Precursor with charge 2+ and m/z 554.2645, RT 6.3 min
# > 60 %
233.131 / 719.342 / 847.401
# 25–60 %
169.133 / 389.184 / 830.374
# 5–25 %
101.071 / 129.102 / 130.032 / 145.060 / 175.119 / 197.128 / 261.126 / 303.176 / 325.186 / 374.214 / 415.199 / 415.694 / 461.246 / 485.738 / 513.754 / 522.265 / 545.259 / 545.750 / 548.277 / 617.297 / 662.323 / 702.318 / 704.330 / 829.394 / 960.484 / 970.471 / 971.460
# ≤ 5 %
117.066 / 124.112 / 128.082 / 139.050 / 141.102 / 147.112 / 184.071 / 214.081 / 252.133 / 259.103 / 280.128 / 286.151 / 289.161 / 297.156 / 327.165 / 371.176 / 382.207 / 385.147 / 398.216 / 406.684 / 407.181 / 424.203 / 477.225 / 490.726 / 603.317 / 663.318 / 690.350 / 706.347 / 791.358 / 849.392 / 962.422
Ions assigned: 101.071 [imm Q] | 175.119 [y_1] | 197.128 [b_2-CH4SO] | 233.131 [a_2] | 259.103 [int GNS] | 261.126 [b_2] | 286.151 [y_2-NH3] | 303.176 [y_2] | 325.186 [b_3-CH4SO] | 371.176 [b_3-H2O] | 374.214 [y_3] | 382.207 [b_4-CH4SO] | 389.184 [b_3] | 415.199 [y_8-H2O^2] | 415.694 [y_8-NH3^2] | 424.203 [y_8^2] | 461.246 [y_4] | 522.265 [parent-CH4SO^2] | 545.259 [parent-H2O^2] | 545.750 [parent-NH3^2] | 548.277 [y_5] | 662.323 [y_6] | 702.318 [y_7-NH3] | 719.342 [y_7] | 829.394 [y_8-H2O] | 830.374 [y_8-NH3] | 847.401 [y_8] | 960.484 [y_9]
Hits:
  M(ox)LQGNSSAQR (confident, 99%)
Modifications: oxidation on M1
Formula: C42H74N16O17S
Calculated monoisotopic mass: 1106.5139 Da
Error: +0.5 ppm
Protein match: Acyl-CoA dehydrogenase family member 11 (AXG93_1543s1150, A0A176VXF5)
Organism: Marchantia polymorpha
Neutral mass: 1106.514 Da
Order not fixed by the main ion series: none

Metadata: The origin of the sample is Marchantia polymorpha. Sample details: run type: fraction series; material: thallus with rhizoids; pooled conditions: Tak-1, Tak-2, Mpfer-1, Mpmri-1; extract: strong cation exchange fractionation; fraction: SCX fraction 5. The protease here was trypsin. Tandem mass spectra were obtained on Q Exactive Plus by means of HCD fragmentation.